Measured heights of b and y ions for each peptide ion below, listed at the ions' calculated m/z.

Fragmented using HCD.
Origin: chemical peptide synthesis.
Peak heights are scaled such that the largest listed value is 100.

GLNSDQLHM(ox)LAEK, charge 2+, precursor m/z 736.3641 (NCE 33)
* 147.113 -> 99.1 y1
* 171.113 -> 66.4 b2
* 276.155 -> 32.3 y2
* 285.156 -> 67.2 b3
* 347.193 -> 57.9 y3
* 372.188 -> 20.3 b4
* 460.277 -> 43.4 y4
* 594.290 -> 28.4 y10^2+
* 607.312 -> 58.3 y5
* 615.273 -> 13.1 b6
* 651.311 -> 58.2 y11^2+
* 728.357 -> 26.5 b7
* 744.371 -> 100.0 y6
* 857.455 -> 44.9 y7
* 865.416 -> 36.9 b8
* 985.514 -> 28.5 y8
* 1012.452 -> 19.6 b9
* 1100.541 -> 30.9 y9
* 1187.573 -> 40.8 y10
* 1196.573 -> 13.6 b11
* 1301.615 -> 30.2 y11
* 1325.615 -> 21.5 b12

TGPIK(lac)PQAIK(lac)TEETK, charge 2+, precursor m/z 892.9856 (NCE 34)
* 147.113 -> 5.7 y1
* 248.160 -> 5.2 y2
* 256.129 -> 12.0 b3
* 369.213 -> 13.6 b4
* 560.298 -> 2.3 y9^2+
* 569.329 -> 11.8 b5
* 607.293 -> 4.4 y5
* 608.825 -> 2.6 y10^2+
* 708.883 -> 2.6 y11^2+
* 807.409 -> 13.0 y6
* 920.494 -> 9.1 y7
* 991.531 -> 5.8 y8
* 1119.589 -> 3.3 y9
* 1216.642 -> 100.0 y10
* 1416.758 -> 9.0 y11

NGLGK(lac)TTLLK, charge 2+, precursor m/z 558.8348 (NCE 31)
* 147.113 -> 38.1 y1
* 172.072 -> 70.0 b2
* 260.197 -> 12.6 y2
* 285.156 -> 44.9 b3
* 342.177 -> 4.8 b4
* 373.281 -> 5.4 y3
* 416.761 -> 15.4 y7^2+
* 473.303 -> 0.8 y8^2+
* 474.329 -> 18.5 y4
* 542.293 -> 1.4 b5
* 575.376 -> 25.9 y5
* 775.492 -> 12.1 y6
* 832.514 -> 100.0 y7
* 945.598 -> 24.6 y8
* 1002.619 -> 3.5 y9

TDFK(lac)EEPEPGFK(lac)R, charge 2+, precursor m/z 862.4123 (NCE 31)
* 175.119 -> 11.8 y1
* 217.082 -> 13.4 b2
* 364.150 -> 5.9 b3
* 375.235 -> 8.8 y2
* 451.740 -> 1.2 y7^2+
* 460.206 -> 2.5 b7^2+
* 516.261 -> 0.9 y8^2+
* 522.303 -> 3.6 y3
* 564.266 -> 12.0 b4
* 579.325 -> 2.8 y4
* 675.298 -> 6.5 b11^2+
* 676.378 -> 54.1 y5
* 680.841 -> 1.8 y10^2+
* 693.309 -> 8.0 b5
* 754.375 -> 1.1 y11^2+
* 805.420 -> 4.1 y6
* 822.352 -> 4.7 b6
* 902.473 -> 100.0 y7
* 919.404 -> 0.7 b7
* 1031.516 -> 26.9 y8
* 1048.447 -> 1.5 b8
* 1160.558 -> 36.3 y9
* 1360.674 -> 8.5 y10
* 1507.743 -> 1.4 y11

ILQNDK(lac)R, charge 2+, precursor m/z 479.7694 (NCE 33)
* 175.119 -> 18.9 y1
* 227.175 -> 12.7 b2
* 366.685 -> 5.7 y5^2+
* 375.235 -> 71.8 y2
* 490.262 -> 8.2 y3
* 604.305 -> 45.8 y4
* 732.363 -> 100.0 y5
* 845.448 -> 42.3 y6

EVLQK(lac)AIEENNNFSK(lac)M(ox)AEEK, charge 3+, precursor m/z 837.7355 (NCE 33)
* 147.113 -> 38.4 y1
* 229.118 -> 49.1 b2
* 276.155 -> 37.0 y2
* 476.235 -> 39.2 y4
* 623.271 -> 50.9 y5
* 670.377 -> 22.3 b5
* 741.414 -> 27.0 b6
* 823.387 -> 26.7 y6
* 910.419 -> 100.0 y7
* 1057.487 -> 54.8 y8
* 1171.530 -> 18.0 y9

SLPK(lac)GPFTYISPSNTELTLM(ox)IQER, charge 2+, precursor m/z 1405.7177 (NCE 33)
* 175.119 -> 36.7 y1
* 201.123 -> 14.6 b2
* 298.176 -> 100.0 b3
* 432.220 -> 14.4 y3
* 545.304 -> 12.9 y4
* 906.471 -> 21.5 y7
* 1263.662 -> 9.6 b11
* 1547.773 -> 35.5 y13
* 1634.805 -> 32.4 y14

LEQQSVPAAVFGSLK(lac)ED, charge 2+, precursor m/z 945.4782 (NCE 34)
* 134.045 -> 10.0 y1
* 243.134 -> 100.0 b2
* 263.087 -> 9.4 y2
* 371.193 -> 71.5 b3
* 463.203 -> 96.2 y3
* 499.251 -> 35.7 b4
* 519.261 -> 21.2 y9^2+
* 586.283 -> 21.4 b5
* 685.352 -> 20.4 b6
* 867.409 -> 20.2 y7
* 1205.605 -> 29.0 y11
* 1227.637 -> 13.5 b12